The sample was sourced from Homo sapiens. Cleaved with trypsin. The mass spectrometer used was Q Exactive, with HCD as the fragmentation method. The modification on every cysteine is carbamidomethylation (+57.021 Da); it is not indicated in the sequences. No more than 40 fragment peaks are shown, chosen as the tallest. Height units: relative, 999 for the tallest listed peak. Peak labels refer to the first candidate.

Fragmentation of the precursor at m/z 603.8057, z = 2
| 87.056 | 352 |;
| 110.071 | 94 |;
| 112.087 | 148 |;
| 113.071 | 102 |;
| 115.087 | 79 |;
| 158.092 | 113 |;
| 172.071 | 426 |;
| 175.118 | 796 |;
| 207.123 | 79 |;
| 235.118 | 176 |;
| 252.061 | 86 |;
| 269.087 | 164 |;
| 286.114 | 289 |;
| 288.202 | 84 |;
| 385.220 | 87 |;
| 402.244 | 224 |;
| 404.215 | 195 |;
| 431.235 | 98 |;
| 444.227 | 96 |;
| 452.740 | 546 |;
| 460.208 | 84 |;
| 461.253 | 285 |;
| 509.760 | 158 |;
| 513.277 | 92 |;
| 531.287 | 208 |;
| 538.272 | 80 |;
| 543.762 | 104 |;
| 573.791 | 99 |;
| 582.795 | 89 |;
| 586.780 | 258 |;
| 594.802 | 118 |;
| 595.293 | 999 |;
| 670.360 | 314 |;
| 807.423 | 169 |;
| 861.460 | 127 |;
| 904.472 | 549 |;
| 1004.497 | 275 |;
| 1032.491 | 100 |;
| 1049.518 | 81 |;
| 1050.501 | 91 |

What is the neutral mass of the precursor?
1205.597 Da. Working: subtract the proton mass 1.00728 from the m/z, then multiply by 2.

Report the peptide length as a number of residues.
Length: 10 residues.

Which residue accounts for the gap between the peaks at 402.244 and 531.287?
A residue mass of 129.043, that of glutamate (E), matches the observed gap of 129.043.

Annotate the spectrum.
595.293 = p-NH3^2+, 175.118 = y1, 904.472 = y7-NH3, 452.740 = y7-NH3^2+, 172.071 = b2, 87.056 = a1, 670.360 = y5-NH3, 286.114 = b3, 461.253 = y7^2+, 1004.497 = a9, 402.244 = y3, 531.287 = y4, 404.215 = y6-NH3^2+, 235.118 = int. PH, 807.423 = y6-NH3, 269.087 = b3-NH3, 509.760 = y8-NH3^2+, 112.087 = R-NH3 immonium, 594.802 = p-H2O^2+, 158.092 = y1-NH3, 1032.491 = b9, 110.071 = H immonium, 513.277 = y4-H2O, 385.220 = y3-NH3, 288.202 = y2, 460.208 = b8^2+, 538.272 = y9-NH3^2+, 207.123 = int. PH-CO

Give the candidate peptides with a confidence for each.
#1 NGNPHRENLR (confidence 99%)

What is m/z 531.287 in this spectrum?
m/z 531.287, ion y4, the last 4 residues (ENLR), charge 1+.